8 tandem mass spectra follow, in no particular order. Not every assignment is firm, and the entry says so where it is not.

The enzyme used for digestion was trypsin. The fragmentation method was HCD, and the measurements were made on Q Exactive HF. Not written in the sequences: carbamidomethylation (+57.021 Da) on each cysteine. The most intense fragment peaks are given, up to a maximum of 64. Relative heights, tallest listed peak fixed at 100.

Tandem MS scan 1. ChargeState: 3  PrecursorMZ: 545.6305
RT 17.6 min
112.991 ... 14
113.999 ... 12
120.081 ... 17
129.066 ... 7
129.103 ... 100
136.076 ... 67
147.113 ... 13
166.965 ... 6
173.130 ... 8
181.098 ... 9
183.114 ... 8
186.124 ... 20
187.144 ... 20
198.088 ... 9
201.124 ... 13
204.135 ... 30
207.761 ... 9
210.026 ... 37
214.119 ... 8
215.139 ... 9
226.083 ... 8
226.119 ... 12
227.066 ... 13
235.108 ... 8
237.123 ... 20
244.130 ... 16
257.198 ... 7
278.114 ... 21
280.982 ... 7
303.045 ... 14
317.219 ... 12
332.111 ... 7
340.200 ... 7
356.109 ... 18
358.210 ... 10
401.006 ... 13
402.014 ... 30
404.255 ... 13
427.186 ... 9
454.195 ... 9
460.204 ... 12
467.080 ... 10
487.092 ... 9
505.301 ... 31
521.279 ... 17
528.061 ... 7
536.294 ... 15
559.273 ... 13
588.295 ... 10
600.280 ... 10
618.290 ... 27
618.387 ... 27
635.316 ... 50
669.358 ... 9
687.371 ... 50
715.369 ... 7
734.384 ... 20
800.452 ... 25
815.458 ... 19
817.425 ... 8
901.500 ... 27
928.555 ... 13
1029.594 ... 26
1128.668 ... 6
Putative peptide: KAGTYNVTLKVTDD(-18.01)K (good, 85%)
Formula: C72H119N19O24; Precursor error: +1.3 ppm; Matched intensity: 44%; Bonds covered: 9 of 14
Explained peaks: 147.113 [y1+], 244.130 [y2+], 460.204 [y4+], 559.273 [y5+], 687.371 [y6+], 800.452 [y7+], 901.500 [y8+], 358.210 [b4+], 635.316 [b6+], 734.384 [b7+], 129.103 [y1-H2O+], 226.119 [y2-H2O+], 669.358 [y6-H2O+], 183.114 [b2-NH3+], 120.081 [b3-H2O++], 340.200 [b4-H2O+], 618.290 [b6-NH3+], 817.425 [b8-H2O+], 136.076 [Imm-Y]

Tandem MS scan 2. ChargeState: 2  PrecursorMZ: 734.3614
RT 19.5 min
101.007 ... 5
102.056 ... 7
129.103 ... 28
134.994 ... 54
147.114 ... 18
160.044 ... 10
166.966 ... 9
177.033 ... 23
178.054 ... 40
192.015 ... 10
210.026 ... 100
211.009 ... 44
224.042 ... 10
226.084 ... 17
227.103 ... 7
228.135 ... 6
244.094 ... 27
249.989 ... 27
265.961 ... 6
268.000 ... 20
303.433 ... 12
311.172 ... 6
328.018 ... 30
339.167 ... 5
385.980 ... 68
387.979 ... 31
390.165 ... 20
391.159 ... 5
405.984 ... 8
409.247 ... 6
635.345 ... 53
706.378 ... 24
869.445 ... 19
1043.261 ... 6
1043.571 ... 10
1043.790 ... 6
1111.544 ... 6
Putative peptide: no peptide assigned

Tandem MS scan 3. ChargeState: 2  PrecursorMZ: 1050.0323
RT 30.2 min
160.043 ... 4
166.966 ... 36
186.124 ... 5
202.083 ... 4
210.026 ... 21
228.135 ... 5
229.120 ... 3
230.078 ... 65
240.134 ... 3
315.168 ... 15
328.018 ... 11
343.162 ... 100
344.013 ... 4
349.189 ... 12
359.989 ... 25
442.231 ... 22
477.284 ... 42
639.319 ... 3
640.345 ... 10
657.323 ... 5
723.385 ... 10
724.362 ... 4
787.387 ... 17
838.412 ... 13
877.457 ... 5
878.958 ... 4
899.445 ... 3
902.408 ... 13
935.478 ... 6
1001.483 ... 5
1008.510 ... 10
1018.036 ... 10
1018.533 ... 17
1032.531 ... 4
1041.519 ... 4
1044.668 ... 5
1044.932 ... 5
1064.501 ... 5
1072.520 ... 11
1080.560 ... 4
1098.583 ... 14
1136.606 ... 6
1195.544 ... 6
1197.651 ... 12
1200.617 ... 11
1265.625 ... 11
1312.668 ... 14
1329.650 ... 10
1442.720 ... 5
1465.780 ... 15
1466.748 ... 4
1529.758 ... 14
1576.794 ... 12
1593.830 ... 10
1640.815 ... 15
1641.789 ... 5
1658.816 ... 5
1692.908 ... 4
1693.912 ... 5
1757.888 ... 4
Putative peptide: not identified

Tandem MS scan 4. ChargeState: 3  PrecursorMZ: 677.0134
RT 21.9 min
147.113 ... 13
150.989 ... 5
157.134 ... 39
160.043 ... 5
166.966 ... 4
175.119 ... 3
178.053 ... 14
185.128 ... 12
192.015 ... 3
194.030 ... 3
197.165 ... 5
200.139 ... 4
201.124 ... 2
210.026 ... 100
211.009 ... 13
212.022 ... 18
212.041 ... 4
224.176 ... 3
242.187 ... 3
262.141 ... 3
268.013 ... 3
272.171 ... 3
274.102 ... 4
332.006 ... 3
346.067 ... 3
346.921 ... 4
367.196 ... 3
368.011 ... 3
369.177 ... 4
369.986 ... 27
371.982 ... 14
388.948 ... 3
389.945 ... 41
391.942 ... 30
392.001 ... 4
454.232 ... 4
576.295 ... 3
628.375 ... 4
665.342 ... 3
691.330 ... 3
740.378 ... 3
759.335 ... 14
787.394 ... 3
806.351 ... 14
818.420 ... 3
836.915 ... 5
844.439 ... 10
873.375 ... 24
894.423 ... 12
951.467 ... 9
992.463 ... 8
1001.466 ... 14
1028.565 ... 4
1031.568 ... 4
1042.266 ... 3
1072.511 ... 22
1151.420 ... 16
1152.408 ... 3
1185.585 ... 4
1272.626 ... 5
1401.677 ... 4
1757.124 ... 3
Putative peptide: KLDGTLESLAKNSW(+31.99)SGYK (good, 85%)
Formula: C89H141N23O31; Precursor error: +1.0 ppm; Matched intensity: 25%; Bonds covered: 12 of 17
Explained peaks: 147.113 [y1+], 367.196 [y3+], 454.232 [y4+], 759.335 [y6+], 873.375 [y7+], 1001.466 [y8+], 1072.511 [y9+], 1185.585 [y10+], 1272.626 [y11+], 1401.677 [y12+], 836.915 [y15++], 894.423 [y16++], 242.187 [b2+], 628.375 [b6+], 844.439 [b8+], 1028.565 [b10+], 224.176 [b2-H2O+], 740.378 [b7-NH3+], 274.102 [int. DGT]

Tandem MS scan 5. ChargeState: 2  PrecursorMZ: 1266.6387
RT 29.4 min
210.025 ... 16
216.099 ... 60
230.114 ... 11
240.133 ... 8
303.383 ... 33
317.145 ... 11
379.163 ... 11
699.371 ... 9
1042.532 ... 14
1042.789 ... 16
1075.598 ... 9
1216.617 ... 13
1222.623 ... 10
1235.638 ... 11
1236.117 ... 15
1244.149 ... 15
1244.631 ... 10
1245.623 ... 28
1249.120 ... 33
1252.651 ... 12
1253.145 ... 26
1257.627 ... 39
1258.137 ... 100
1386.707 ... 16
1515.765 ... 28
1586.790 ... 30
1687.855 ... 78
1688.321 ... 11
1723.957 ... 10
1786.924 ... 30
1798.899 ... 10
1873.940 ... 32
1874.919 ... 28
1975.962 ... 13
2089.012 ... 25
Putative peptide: AASLTNTSVTAEKSQYFNT(-18.01)FTLR (speculative, 10%); alternatively AASLTNTSVTAEKSQYFNTFT(-18.01)LR (speculative, 10%); alternatively AASLTNTSVTAEKS(-18.01)QYFNTFTLR (speculative, 10%)
Positional isomers that this scan does not fully resolve.
Explained peaks for the leading candidate: 1386.707 [y11+], 1515.765 [y12+], 1586.790 [y13+], 1687.855 [y14+], 1786.924 [y15+], 1873.940 [y16+], 2089.012 [y18+], 230.114 [b3+], 1222.623 [y22-NH3++], 1257.627 [prec-H2O++], 1258.137 [prec-NH3++], 216.099 [int. TN], 317.145 [int. TNT], 379.163 [int. SQY]

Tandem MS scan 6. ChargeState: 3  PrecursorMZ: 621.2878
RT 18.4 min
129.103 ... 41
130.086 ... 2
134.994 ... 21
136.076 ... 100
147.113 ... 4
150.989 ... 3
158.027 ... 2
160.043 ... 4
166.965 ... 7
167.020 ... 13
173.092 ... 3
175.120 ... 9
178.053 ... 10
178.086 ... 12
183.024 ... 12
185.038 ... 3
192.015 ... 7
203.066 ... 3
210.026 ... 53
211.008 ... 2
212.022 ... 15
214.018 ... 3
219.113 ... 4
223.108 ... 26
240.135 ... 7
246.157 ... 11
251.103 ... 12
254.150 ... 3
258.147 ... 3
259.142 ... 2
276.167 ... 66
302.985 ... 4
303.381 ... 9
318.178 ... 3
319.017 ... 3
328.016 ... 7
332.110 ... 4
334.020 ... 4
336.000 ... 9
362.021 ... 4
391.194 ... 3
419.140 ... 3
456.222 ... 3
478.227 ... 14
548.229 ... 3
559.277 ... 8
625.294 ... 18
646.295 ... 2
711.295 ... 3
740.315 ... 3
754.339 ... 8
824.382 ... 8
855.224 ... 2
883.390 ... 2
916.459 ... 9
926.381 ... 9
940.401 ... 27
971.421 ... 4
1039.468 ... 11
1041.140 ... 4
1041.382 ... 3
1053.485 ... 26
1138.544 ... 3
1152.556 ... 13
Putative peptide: no reliable match

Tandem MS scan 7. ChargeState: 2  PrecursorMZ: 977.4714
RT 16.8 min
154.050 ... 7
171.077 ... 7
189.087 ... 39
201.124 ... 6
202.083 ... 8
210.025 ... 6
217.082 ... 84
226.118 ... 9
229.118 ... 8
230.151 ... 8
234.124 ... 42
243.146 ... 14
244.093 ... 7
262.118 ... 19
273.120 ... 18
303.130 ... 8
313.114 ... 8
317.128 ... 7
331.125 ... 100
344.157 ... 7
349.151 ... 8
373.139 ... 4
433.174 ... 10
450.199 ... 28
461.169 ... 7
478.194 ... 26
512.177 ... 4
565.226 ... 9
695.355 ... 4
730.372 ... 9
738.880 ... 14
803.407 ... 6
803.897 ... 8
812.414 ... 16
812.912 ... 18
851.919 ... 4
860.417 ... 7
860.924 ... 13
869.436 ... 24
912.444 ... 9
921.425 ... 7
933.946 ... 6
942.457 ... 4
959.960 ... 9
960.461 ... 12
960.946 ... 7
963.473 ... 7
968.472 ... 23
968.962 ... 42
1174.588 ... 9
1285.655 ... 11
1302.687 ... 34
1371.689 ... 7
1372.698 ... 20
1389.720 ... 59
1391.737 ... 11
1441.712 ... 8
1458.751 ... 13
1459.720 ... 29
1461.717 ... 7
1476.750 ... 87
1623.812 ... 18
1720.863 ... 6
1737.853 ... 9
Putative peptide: none found

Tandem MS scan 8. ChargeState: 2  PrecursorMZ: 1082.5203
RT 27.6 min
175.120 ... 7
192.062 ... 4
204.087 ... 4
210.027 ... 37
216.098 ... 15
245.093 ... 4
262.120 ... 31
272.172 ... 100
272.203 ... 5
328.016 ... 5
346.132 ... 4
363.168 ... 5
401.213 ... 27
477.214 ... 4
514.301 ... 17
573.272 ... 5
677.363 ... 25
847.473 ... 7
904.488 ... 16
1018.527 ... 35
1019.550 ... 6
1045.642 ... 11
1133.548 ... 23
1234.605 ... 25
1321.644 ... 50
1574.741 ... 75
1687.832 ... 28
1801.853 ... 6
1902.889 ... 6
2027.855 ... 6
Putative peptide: FNTNIN(-17.03)GVSTDNGGLYIEPR (fair, 70%)
Explained peaks: 175.120 [y1+], 272.172 [y2+], 401.213 [y3+], 514.301 [y4+], 677.363 [y5+], 847.473 [y7+], 904.488 [y8+], 1018.527 [y9+], 1133.548 [y10+], 1234.605 [y11+], 1321.644 [y12+], 1574.741 [y15+], 1687.832 [y16+], 1801.853 [y17+], 1902.889 [y18+], 262.120 [b2+], 363.168 [b3+], 477.214 [b4+], 245.093 [b2-NH3+], 573.272 [b5-NH3+], 216.098 [int. NT]